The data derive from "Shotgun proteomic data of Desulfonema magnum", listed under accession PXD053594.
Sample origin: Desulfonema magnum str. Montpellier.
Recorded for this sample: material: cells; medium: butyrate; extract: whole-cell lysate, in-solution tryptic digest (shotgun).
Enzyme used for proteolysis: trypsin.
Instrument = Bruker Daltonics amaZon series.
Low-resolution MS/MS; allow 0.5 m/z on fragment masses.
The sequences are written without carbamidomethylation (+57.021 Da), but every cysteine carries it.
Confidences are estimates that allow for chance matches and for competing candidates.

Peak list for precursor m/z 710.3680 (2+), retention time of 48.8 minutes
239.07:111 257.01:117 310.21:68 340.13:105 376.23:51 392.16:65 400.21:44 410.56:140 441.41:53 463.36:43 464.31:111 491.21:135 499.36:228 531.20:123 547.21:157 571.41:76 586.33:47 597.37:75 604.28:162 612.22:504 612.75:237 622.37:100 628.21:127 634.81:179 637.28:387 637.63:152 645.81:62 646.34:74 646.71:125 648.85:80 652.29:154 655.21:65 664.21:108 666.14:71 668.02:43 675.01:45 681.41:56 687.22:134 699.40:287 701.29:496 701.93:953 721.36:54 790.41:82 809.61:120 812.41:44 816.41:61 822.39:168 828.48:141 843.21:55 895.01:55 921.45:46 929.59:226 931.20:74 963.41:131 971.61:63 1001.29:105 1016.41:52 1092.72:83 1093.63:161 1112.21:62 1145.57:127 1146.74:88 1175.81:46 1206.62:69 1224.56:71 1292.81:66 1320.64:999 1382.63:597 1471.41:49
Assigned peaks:
499.36,y4+
699.40,y6+ +SL
828.48,y7+ +E
929.59,y8+ +T
1092.72,y9+ +Y
547.21,y9++
1320.64,y11+ +PM
491.21,b4+
721.36,b6+ +TE
921.45,b8+ +SL
1145.57,b10+ +SH
637.28,b11++ +Q
681.41,y6-H2O+
1206.62,y10-NH3+
310.21,b3-H2O+
790.41,b7-H2O+
463.36,a4+
612.22,y5+ or y10++
701.29,p-H2O++
1146.74,b10+ 13C
Possible sequences:
* VPMYTESLSHQK, 0.99
Modifications: none | Elemental formula: C62H98N16O20S | Explained intensity: 42% | Bonds covered: 8 of 11 | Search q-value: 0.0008 | Protein's organism: Desulfonema magnum | Order not shown by the fragments: P2-M3, S7-L8, S9-H10